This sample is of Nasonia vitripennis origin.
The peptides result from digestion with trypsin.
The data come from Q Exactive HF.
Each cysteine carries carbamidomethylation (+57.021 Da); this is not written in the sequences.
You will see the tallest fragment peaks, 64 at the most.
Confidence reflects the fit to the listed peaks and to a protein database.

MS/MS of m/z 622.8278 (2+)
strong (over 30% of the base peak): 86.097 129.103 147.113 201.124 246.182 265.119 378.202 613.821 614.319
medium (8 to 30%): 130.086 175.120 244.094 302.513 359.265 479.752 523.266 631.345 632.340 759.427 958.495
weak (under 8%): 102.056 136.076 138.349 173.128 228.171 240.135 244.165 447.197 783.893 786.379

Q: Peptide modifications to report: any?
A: None to report.

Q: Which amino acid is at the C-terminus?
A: Lysine, K.

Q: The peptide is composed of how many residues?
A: The peptide has 11 residues.

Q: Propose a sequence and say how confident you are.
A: QDLEKGDVNVK - 0.99

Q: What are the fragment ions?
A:
147.11	y(1)
246.18	y(2)
631.35	y(6)
759.43	y(7)
244.09	b(2)
614.32	b(5)
129.10	y(1)-H2O
130.09	y(1)-NH3
228.17	y(2)-H2O
613.82	prec-H2O(2+)
86.10	imm(L/I)
102.06	imm(E)